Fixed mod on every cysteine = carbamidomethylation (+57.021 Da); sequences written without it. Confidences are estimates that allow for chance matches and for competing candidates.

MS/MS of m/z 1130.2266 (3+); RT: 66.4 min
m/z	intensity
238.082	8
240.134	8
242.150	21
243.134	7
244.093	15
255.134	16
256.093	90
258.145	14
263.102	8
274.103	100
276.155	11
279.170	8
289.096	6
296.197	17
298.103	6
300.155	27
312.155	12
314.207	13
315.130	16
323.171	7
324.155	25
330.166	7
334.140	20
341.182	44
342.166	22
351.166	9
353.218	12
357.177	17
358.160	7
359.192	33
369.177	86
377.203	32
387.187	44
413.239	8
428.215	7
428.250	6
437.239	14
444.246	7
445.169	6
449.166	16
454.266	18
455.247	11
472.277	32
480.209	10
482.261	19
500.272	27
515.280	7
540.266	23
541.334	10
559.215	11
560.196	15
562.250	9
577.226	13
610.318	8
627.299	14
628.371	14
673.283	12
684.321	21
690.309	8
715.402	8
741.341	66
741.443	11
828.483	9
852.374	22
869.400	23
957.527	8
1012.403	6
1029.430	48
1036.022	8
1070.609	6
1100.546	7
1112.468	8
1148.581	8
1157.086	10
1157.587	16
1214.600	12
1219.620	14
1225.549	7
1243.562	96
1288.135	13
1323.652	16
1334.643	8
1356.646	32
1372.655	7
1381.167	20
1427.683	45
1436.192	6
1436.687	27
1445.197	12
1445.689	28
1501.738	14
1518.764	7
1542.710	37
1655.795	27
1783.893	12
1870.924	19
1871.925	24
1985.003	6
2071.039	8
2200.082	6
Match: GESLLQDAFDIESLSKLDAIITCQGGSYTEK [99%]
Calculated mass: 3387.6392 Da
Backbone bonds with an ion: 25 of 30
Measured neutral mass: 3387.658 Da
Residues whose order the peaks leave open: G1-S3, S13-L14, I21-T22, E30-K31
Identified fragments:
b3: 274.103
y11: 1243.562
b3-H2O: 256.093
b4-H2O: 369.177
y7: 741.341
y9: 1029.430
y13: 1427.683
b4: 387.187
y14: 1542.710
y3-H2O: 359.192
y3: 377.203
a5: 472.277
y12: 1356.646
y26(2+)+i: 1445.689
y26-NH3(2+): 1436.687
y15: 1655.795
b5: 500.272
int. LDA: 300.155
y17+i: 1871.925
y8: 869.400
y4: 540.266
y8-NH3: 852.374
int. LQ: 242.150
y6: 684.321
y25(2+): 1381.167
int. DAF: 334.140
y17: 1870.924
b5-H2O: 482.261
int. LQD: 357.177
int. SLL-H2O: 296.197
int. DAFD: 449.166
int. QDA: 315.130
y24(2+): 1323.652
y21(2+)+i: 1157.587
int. QD: 244.093
y5: 627.299
y2-H2O: 258.145
y27(2+): 1501.738
y23(2+): 1288.135
int. SLL: 314.207
y16: 1783.893
int. ESL-H2O: 312.155
y26(2+): 1445.197
y22(2+): 1214.600
y2: 276.155
y21(2+): 1157.086
y19(2+): 1036.022
y19: 2071.039
int. FD: 263.102
y10-H2O: 1112.468
int. LDAI: 413.239
b6-H2O: 610.318
y21-NH3(2+): 1148.581
y20(2+): 1100.546
int. IE: 243.134
int. ESL: 330.166
int. SKLD: 444.246
y11-H2O: 1225.549
int. LQDA: 428.215
int. DIE: 358.160
y26-H2O(2+): 1436.192
int. KLDA: 428.250
int. CQ: 289.096
y9-NH3: 1012.403
y20: 2200.082

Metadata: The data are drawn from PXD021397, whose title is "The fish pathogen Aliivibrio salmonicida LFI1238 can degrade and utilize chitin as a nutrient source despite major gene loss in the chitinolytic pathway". The sample was obtained from Aliivibrio salmonicida LFI1238. The sample: strain: LFI1238; medium: minimal medium with 1% beta-chitin as sole carbon source; time: mid-exponential phase. Proteolytic enzyme: trypsin. How were the spectra acquired? On Q Exactive, using HCD.